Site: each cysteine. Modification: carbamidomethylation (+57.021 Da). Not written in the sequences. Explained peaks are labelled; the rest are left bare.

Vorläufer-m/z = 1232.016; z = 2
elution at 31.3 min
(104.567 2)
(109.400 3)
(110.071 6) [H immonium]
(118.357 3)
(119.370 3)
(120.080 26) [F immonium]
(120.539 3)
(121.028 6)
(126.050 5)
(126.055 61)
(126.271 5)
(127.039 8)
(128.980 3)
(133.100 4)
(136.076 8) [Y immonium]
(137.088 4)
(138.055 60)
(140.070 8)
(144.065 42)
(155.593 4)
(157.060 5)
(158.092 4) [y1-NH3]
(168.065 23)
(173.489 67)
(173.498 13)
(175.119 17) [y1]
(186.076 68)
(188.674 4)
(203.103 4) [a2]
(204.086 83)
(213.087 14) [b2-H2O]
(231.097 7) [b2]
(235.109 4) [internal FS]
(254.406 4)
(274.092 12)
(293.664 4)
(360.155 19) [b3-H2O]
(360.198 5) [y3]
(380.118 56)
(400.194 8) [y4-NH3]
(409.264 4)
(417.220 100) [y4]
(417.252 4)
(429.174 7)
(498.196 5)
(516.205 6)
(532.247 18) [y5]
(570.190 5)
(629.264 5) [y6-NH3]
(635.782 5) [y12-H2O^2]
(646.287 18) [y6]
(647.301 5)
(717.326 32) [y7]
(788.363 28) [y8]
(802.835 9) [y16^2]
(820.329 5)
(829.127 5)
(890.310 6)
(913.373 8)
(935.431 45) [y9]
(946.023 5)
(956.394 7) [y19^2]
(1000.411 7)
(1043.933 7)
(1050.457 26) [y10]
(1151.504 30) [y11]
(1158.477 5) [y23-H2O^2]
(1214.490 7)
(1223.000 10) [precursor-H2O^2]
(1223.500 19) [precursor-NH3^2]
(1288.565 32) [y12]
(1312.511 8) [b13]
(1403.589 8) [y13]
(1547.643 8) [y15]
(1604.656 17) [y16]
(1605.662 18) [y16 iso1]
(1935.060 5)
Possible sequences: {"ETFSSSGYGGSDHTDFAANDGGQR": "near certain, 99%"}
Mods: none; Elemental formula: C101H143N31O42; Matched intensity: 46%; Observed mass: 2462.017 Da

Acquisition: Enzymatic digestion was performed using trypsin. Instrument: Orbitrap Fusion (fragmentation by HCD).